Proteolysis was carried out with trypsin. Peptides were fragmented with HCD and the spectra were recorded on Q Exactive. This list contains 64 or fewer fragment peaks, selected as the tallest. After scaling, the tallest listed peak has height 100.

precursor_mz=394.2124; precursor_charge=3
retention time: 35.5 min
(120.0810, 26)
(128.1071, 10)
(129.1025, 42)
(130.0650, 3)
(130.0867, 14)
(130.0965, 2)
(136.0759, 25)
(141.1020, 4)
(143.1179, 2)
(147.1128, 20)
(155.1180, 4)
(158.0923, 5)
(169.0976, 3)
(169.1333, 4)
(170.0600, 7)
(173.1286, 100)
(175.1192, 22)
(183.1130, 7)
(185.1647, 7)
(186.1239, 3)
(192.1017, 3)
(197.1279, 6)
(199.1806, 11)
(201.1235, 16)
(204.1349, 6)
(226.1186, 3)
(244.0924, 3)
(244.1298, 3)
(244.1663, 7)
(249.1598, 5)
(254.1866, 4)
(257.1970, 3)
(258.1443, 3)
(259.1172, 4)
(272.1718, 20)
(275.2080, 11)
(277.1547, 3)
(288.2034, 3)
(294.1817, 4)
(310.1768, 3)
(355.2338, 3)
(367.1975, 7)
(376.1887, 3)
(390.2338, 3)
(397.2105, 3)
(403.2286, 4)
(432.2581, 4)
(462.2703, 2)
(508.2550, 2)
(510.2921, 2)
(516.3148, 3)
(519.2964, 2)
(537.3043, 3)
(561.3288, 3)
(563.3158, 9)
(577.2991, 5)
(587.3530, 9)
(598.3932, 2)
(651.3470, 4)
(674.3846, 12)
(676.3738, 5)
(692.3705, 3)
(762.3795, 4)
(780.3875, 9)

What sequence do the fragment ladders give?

Precursor m/z 394.2124 at 3+ works out to 1179.615 Da neutral mass.

From a start of water plus a proton (19.018), the y ions read from the C-terminal end:
y1 147.1128: +128.0950 = K
y2 275.2080: +128.0952 = K
y3 390.2338: +115.0258 = D
y4 537.3043: +147.0705 = F
y5 651.3470: +114.0427 = N
y6 780.3875: +129.0405 = E
Last y -> MH+ (whole peptide): 400.24 = an unassigned stretch

These steps get as far as [gap 400.24]ENFDKK, leaving the gaps open.

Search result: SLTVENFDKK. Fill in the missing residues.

400.24 Da is SLTV, whose residues add up to 400.232.
Peptide mass: 1179.614 Da (calculated).

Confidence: 99%
Fragment assignments:
147.1128,y1
275.2080,y2
390.2338,y3
537.3043,y4
651.3470,y5
780.3875,y6
201.1235,b2
129.1025,y1-H2O
130.0867,y1-NH3
257.1970,y2-H2O
519.2964,y4-H2O
762.3795,y6-H2O
183.1130,b2-H2O
173.1286,a2
244.0924,int(EN)
244.1298,int(DK)
120.0810,Imm-F